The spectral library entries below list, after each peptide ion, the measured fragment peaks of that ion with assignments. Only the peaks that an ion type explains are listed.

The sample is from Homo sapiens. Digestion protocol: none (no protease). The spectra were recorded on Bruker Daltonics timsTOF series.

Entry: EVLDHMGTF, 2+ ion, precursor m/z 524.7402
384.131 ... 97 internal-DHM
497.213 ... 186 internal-LDHM
576.272 ... 388 b5-H2O
592.247 ... 196 y5
689.277 ... 223 y6-H2O
707.291 ... 621 y6
764.335 ... 598 b7-H2O
782.348 ... 106 b7
802.356 ... 452 y7-H2O
820.365 ... 999 y7
865.382 ... 363 b8-H2O
Probability: 99%